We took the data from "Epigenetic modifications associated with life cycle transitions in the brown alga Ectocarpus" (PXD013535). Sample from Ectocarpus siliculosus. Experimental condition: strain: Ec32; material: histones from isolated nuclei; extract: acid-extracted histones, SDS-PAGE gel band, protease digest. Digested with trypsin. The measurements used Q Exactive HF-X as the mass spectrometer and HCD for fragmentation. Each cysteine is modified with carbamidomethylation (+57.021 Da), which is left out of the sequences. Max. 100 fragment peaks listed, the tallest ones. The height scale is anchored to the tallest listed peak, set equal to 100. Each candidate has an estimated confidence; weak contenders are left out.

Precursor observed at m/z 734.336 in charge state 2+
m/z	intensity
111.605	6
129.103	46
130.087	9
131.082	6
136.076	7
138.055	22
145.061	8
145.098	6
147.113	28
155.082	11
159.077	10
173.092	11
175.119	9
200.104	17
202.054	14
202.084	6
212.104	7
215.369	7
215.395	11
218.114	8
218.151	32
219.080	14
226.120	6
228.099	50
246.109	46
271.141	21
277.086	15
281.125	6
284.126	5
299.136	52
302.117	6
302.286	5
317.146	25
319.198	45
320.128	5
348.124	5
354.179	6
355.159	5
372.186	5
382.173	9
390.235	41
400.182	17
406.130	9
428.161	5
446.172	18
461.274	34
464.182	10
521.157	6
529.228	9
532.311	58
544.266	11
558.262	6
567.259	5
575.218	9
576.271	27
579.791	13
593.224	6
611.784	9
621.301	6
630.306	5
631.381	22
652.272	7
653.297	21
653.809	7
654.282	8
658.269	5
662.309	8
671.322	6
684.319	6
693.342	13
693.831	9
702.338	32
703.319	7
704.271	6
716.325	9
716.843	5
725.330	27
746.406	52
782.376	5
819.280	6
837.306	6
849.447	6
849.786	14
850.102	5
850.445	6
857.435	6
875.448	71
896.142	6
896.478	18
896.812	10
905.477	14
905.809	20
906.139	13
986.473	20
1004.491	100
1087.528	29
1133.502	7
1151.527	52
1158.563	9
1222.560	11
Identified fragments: y1 +K (147.11); y2 +A (218.15); y3 +T (319.20); y4 +A (390.24); y5 +A (461.27); y6 +A (532.31); y7 +V (631.38); y8 +D (746.41); y9 +E (875.45); y10 +E (1004.49); y11 +M[+15.9949] (1151.53); y11 2+ (576.27); y12 +A (1222.56); y12 2+ (611.78); y13 2+ +T (662.31); b2 +SG (145.06); b3 +T (246.11); b4 +A (317.15); b5 +M[+15.9949] (464.18); b6 +E (593.22); y1-H2O (129.10); y1-NH3 (130.09); y9-H2O (857.44); y10-H2O (986.47); y11-CH4SO (1087.53); y11-CH4SO 2+ (544.27); y11-H2O 2+ (567.26); y12-CH4SO (1158.56); y12-CH4SO 2+ (579.79); y13-CH4SO 2+ (630.31); b3-H2O (228.10); b4-H2O (299.14); b5-CH4SO (400.18); b5-H2O (446.17); b6-CH4SO (529.23); b6-H2O (575.22); b7-CH4SO (658.27); b8-H2O (819.28); a3 (218.11); prec-CH4SO 2+ (702.34); prec-H2O 2+ (725.33); int. GT-CO (131.08); int. TA-CO (145.10); int. TA-H2O (155.08); int. GT (159.08); int. TA (173.09); int. AM[+15.9949] (219.08); int. M[+15.9949]E (277.09); int. TAM[+15.9949]-H2O (302.12); int. TAM[+15.9949] (320.13); int. AM[+15.9949]E (348.12); int. M[+15.9949]EE (406.13); int. M[+15.9949]EED (521.16)
Potential peptides:
1. SGTAM[+15.9949]EEDVAAATAK	confident, 99%
Molecular formula: C58H98N16O26S
Monoisotopic mass: 1466.6559 Da
Intensity explained: 74%
Bonds covered: 13 of 14
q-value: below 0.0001
From protein: EF-hand domain-containing protein (Esi_0023_0082, D8LIW6)
Residues: 686-700